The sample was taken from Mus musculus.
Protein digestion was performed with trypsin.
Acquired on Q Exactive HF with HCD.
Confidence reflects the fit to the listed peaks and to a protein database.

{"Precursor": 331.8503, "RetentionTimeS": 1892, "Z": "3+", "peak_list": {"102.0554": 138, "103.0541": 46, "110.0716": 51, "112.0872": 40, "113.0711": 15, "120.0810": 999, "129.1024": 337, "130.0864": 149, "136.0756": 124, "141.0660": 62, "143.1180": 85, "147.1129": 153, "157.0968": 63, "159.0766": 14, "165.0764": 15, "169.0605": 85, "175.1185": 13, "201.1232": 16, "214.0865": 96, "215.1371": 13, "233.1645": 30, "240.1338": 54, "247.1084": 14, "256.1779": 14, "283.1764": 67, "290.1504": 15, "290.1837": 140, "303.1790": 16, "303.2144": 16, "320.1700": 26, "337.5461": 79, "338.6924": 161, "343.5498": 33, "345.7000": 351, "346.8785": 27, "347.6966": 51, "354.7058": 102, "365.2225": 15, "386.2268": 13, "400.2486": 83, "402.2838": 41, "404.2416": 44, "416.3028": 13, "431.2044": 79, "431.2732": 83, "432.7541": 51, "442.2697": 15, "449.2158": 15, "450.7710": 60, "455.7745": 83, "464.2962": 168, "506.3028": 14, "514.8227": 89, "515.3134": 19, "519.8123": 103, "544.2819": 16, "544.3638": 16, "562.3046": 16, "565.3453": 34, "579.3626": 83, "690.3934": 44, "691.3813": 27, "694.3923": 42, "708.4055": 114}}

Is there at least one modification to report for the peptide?
No modifications to list.

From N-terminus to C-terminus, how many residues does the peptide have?
The peptide has 8 residues.

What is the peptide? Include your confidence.
1) EGVEYRIK (0.99)

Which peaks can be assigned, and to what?
102.0554 a1, 112.0872 imm R-NH3, 129.1024 y1-H2O, 130.0864 y1-NH3, 136.0756 imm Y, 147.1129 y1, 159.0766 a2, 169.0605 b2-H2O, 290.1837 y4²⁺, 345.7000 y5-H2O²⁺, 354.7058 y5²⁺, 404.2416 y6²⁺, 416.3028 y3, 431.2044 EYR-H2O internal, 432.7541 y7²⁺, 449.2158 EYR internal, 579.3626 y4, 690.3934 y5-H2O, 691.3813 y5-NH3, 708.4055 y5

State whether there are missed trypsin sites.
It contains 1, located after R6.

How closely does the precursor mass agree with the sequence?
The m/z should be 331.8503 in theory, so the error is 0.0 ppm.

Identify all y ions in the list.
y1, y3, y4, y5, y6 and y7.